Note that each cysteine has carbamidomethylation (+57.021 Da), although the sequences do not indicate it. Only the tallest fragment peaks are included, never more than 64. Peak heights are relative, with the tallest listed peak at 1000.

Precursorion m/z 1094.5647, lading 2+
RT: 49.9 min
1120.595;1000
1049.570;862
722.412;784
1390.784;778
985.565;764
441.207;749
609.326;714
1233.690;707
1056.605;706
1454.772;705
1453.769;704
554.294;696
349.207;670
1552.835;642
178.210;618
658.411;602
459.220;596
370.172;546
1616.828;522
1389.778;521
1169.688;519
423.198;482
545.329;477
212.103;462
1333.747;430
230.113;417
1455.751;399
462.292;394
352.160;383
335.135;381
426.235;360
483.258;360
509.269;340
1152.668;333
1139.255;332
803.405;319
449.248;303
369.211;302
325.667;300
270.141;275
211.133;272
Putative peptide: GATASALYGYLAGNGVLM[Oxidation]ITTK - 0.99
Molecular formula: C97H158N24O31S; Error: -4.4 ppm; Backbone bonds with an ion: 11 of 21; Protein's organism: Flavobacterium johnsoniae; Measured neutral mass: 2187.115 Da; Residues the ladder does not order: G1-T3, A4-A6, G9-Y10, G13-V16, T20-K22
Ion assignments: y3 +TTK (349.207); y4 +I (462.292); y5 +M[Oxidation] (609.326); y6 +L (722.412); y10 (1049.570); y11 +A (1120.595); y12 +L (1233.690); y14 +GY (1453.769); y15 +Y (1616.828); b3 +GAT (230.113); b6 +ASA (459.220); y5-CH4SO (545.329); y6-CH4SO (658.411); y10-CH4SO (985.565); y11-CH4SO (1056.605); y12-CH4SO (1169.688); y14-CH4SO (1389.778); y15-CH4SO (1552.835); b3-H2O (212.103); b5-H2O (370.172); b6-H2O (441.207); b7-H2O (554.294); y14-CH4SO isotope (1390.784); y14 isotope (1454.772)

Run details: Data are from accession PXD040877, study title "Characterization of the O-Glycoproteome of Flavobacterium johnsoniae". The sample material stems from Flavobacterium johnsoniae UW101. The sample: strain: UW101; extract: SDS-PAGE gel bands, trypsin digest. Enzymatic digestion was performed using trypsin. Acquisition was done on Orbitrap Fusion Lumos.